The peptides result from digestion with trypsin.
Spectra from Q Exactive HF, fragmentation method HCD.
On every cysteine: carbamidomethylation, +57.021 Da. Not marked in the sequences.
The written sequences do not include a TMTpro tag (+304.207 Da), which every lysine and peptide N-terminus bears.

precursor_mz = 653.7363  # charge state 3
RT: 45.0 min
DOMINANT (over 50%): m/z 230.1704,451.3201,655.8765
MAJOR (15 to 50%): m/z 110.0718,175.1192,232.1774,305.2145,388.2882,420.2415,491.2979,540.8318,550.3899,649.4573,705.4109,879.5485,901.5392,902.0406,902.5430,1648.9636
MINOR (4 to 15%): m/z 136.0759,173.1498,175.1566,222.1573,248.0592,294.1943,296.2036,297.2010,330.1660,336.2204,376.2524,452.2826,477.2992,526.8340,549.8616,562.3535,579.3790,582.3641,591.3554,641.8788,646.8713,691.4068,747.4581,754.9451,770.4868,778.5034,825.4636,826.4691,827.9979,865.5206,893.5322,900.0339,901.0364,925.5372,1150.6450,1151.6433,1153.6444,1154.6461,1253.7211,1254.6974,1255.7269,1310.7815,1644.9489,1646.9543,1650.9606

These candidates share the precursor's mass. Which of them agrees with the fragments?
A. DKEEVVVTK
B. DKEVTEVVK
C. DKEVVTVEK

B fits best. Number of matched b and y ions: 5 for A, 13 for B and 7 for C.

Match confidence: 99%
Ion assignments: 451.3201 (y1), 655.8765 (b6++), 305.2145 (intact tag), 550.3899 (y2), 420.2415 (b1), 491.2979 (b3++), 705.4109 (b7++), 649.4573 (y3), 879.5485 (y5), 540.8318 (b4++), 591.3554 (b5++), 778.5034 (y4), 754.9451 (b8++), 770.4868 (y8++), 330.1660 (internal-EVT), 646.8713 (b6-H2O++)